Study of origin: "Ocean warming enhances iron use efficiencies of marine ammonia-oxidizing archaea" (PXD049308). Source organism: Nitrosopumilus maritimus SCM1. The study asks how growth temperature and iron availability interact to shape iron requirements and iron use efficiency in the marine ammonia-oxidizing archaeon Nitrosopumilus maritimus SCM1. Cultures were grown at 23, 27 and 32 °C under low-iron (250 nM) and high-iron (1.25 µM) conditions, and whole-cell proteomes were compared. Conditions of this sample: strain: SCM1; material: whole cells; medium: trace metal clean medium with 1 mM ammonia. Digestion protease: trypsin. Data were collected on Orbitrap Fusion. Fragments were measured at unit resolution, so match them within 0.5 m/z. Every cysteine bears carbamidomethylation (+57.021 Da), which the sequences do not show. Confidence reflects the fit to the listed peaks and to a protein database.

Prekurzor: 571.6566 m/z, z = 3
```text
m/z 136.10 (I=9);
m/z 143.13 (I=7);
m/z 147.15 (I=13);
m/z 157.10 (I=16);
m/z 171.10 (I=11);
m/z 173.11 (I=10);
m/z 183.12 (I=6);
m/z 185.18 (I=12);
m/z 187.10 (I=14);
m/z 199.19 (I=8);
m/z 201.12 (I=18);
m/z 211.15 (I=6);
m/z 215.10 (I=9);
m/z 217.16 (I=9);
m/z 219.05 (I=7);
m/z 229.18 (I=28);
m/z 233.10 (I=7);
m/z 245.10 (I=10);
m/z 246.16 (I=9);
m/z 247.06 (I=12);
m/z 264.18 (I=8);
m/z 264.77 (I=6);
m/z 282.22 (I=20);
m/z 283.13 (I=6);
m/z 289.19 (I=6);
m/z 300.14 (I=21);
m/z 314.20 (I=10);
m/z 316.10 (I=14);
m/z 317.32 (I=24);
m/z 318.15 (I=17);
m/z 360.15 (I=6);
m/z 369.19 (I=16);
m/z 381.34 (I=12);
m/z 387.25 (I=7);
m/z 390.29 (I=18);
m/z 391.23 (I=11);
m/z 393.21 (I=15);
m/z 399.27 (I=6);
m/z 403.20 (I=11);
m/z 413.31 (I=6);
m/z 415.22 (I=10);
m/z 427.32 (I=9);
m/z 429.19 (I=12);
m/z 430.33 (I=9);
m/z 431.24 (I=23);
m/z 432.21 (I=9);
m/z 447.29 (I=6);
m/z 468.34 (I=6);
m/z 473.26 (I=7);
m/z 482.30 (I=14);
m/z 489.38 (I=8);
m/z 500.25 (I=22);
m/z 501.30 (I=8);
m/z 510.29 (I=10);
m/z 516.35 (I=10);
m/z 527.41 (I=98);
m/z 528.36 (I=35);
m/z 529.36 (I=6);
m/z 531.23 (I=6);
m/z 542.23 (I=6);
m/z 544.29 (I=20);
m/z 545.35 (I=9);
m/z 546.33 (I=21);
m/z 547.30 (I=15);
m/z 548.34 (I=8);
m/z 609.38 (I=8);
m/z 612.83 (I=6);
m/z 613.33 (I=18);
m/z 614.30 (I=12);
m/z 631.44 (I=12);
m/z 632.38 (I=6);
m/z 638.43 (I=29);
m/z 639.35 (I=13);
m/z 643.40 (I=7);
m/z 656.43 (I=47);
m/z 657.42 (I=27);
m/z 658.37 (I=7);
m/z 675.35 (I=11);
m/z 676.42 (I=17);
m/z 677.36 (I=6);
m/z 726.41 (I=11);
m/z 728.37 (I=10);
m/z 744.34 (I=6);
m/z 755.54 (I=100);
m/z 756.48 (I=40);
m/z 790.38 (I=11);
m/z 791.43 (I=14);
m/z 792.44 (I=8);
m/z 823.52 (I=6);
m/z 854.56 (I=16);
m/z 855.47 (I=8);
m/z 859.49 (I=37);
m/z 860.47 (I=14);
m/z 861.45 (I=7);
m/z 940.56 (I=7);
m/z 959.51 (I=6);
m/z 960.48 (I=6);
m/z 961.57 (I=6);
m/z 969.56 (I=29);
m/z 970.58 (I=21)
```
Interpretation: IADMLSIDVVEPIAVK (firm, 99%)
Mods: none
Calculated monoisotopic mass: 1711.9430 Da
Error: +2.9 ppm
Matched intensity: 54%
From protein: Thermosome (Nmar_1577, A9A5Z5)
Organism: Nitrosopumilus maritimus
Measured neutral mass: 1711.948 Da
Residues the ladder does not order: I1-A2, P12-I13, A14-V15
Fragment ions: y1+ 147.15, b2+ 185.18, y2-NH3+ 229.18, y5++ 264.18, b3-H2O+ 282.22, b3+ 300.14, y3+ 317.32, a4+ 403.20, b4+ 431.24, b4+ isotope 432.21, a5+ 516.35, y5+ 527.41, y5+ isotope 528.36, b5+ 544.29, b5+ isotope 545.35, b6-H2O+ 613.33, b6+ 631.44, b6+ isotope 632.38, y6-H2O+ 638.43, y6-H2O+ isotope 639.35, y6+ 656.43, y6+ isotope 657.42, b7-H2O+ 726.41, b7+ 744.34, y7+ 755.54, y7+ isotope 756.48, y8+ 854.56, y8+ isotope 855.47, b8+ 859.49, b8+ isotope 860.47, b9-H2O+ 940.56, y9+ 969.56, y9+ isotope 970.58